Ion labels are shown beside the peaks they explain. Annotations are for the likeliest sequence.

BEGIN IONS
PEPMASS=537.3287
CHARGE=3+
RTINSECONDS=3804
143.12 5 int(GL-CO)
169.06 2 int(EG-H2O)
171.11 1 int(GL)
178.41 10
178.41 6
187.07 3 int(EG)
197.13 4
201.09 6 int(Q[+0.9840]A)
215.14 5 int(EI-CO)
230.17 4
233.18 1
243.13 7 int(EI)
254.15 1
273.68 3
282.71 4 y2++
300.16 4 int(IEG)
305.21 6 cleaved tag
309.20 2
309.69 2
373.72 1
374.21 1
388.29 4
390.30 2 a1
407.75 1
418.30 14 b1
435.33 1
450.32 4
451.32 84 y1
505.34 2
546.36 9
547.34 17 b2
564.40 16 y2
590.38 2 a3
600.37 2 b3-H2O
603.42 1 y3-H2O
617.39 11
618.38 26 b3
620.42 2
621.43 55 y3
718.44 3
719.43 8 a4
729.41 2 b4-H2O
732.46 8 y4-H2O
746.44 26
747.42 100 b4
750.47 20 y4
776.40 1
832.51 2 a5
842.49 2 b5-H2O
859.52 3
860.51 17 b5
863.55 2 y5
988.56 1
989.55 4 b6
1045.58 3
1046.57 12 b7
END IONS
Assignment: [+304.2071]-LQ[+0.9840]AEIEGLK[+304.2071]
Probability: 0.95
Mods: a TMTpro tag on the N-terminus, deamidation on Q2 and a TMTpro tag on K9; Calculated mass: 1608.9584 Da; Backbone bonds with an ion: 8 of 8; Protein match: Keratin, type II cytoskeletal 8 (KRT8, P05787); Residues: 317-325; Species: Homo sapiens; Observed mass: 1608.964 Da; Order not shown by the fragments: none

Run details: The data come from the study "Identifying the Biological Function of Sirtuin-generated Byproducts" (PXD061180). Species of origin: Homo sapiens. The protease used was trypsin. These are HCD spectra acquired on Orbitrap Fusion Lumos.